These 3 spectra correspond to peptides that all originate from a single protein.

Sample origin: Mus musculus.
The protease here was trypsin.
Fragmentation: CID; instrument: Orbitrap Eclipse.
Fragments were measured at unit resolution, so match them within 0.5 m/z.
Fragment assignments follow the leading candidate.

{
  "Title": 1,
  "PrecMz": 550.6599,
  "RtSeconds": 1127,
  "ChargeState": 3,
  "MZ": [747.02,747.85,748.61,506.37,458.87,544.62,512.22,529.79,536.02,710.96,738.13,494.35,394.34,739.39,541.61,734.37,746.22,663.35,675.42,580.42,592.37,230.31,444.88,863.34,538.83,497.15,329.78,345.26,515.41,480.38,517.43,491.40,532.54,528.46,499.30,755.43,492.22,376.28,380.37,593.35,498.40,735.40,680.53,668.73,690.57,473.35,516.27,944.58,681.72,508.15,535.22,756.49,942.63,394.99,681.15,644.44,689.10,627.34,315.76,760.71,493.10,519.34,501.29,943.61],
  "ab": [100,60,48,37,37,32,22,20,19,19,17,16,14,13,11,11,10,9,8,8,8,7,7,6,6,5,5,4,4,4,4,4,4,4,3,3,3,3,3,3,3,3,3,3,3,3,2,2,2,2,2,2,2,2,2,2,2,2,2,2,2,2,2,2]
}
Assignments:
394.34,b3++
458.87,b4++
473.35,y2-H2O
491.40,y2
494.35,b5++
506.37,b8+++
529.79,b6++
544.62,p-H2O+++
580.42,b7++
592.37,y3
593.35,y3 isotope
663.35,y4
675.42,y8++
734.37,y5
735.40,y5 isotope
863.34,y6
Putative peptide: [TMT6plex]-AK[TMT6plex]EEAATK[TMT6plex]D (0.99)

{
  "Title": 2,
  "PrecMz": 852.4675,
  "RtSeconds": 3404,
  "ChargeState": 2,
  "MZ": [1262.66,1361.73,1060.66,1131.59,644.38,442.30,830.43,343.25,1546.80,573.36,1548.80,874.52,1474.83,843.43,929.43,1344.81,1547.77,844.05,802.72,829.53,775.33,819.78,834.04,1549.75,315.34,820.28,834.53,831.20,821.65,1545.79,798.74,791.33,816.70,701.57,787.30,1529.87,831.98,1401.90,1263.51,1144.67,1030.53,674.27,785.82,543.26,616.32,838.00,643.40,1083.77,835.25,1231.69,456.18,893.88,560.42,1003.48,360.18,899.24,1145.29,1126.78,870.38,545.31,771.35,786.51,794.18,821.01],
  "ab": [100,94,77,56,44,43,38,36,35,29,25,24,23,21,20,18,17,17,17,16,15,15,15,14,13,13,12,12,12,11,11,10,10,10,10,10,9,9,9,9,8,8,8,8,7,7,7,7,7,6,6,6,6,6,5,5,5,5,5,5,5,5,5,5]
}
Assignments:
315.34,a1
343.25,b1
360.18,y3
442.30,b2
456.18,y4-NH3
543.26,y5-NH3
545.31,a3
560.42,y5
573.36,b3
616.32,a4
644.38,b4
674.27,y6
701.57,b5
775.33,y7
830.43,b6
843.43,p-H2O++
874.52,y8
929.43,b7
1003.48,y9
1030.53,b8
1060.66,y10
1131.59,y11
1144.67,b9
1231.69,b10
1262.66,y12
1263.51,y12 isotope
1344.81,b11
1361.73,y13
1401.90,b12
1529.87,b13
Putative peptide: [TMT6plex]-LVMAGEVTNSLGQR (0.99)

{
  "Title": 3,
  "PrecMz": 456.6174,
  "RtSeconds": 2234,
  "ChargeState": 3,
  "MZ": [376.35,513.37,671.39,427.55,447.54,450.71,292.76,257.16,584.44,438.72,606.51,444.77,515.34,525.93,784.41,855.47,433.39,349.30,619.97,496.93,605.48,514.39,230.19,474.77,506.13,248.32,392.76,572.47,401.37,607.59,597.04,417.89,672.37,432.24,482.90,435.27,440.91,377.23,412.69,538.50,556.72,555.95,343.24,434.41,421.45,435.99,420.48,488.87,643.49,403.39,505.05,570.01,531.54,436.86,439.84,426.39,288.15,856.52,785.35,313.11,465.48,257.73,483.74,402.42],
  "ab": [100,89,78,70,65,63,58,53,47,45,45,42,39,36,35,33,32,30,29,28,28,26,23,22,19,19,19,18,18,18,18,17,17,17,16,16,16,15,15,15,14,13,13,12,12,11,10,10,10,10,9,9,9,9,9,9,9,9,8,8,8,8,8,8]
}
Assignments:
257.16,y2++
292.76,y3++
343.24,b1
349.30,y4++
376.35,y1
377.23,y1 isotope
392.76,b6++
427.55,y6++
450.71,p-H2O+++
496.93,b8++
513.37,y2
514.39,y2 isotope
515.34,b3
584.44,y3
671.39,b5
672.37,b5 isotope
784.41,b6
785.35,b6 isotope
855.47,b7
856.52,b7 isotope
Putative peptide: [TMT6plex]-LGDGVIAHK[TMT6plex] (0.99)

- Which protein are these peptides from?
  DNA (cytosine-5)-methyltransferase 1 (Dnmt1, P13864).